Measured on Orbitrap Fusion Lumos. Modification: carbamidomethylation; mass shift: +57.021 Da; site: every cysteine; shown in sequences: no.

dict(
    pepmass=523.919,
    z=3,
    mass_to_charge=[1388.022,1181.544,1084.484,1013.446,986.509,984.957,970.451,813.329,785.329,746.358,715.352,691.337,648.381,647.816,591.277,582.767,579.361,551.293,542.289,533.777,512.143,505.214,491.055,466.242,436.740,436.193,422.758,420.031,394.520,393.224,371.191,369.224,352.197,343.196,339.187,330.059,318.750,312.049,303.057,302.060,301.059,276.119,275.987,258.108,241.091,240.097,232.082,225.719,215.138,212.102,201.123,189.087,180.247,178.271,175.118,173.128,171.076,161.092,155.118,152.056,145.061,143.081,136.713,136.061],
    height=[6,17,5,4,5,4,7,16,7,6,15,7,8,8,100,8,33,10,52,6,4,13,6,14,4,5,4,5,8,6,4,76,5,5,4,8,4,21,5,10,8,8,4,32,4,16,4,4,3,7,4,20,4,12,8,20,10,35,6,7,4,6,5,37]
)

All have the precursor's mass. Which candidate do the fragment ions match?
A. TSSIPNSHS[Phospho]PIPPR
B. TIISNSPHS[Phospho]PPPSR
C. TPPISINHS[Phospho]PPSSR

A
Matching b and y ions: 12 for A, 2 for B and 1 for C.

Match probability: 0.99
Fragment ions: {"a(2)": 161.092, "b(2)-H2O": 171.076, "int SI-CO": 173.128, "y(1)": 175.118, "b(2)": 189.087, "int SI": 201.123, "int PN": 212.102, "b(3)-H2O": 258.108, "b(3)": 276.119, "y(3)-NH3": 352.197, "y(3)": 369.224, "b(4)-H2O": 371.191, "y(7)-H3PO4^2+": 393.224, "int PNSH": 436.193, "y(8)-H3PO4^2+": 436.740, "y(10)-H3PO4^2+": 542.289, "y(5)": 579.361, "y(10)-NH3^2+": 582.767, "y(10)^2+": 591.277, "y(11)^2+": 647.816, "y(6)-H3PO4": 648.381, "y(12)^2+": 691.337, "y(6)": 746.358, "y(8)": 970.451, "y(9)-H3PO4": 986.509, "y(9)": 1084.484, "y(10)": 1181.544}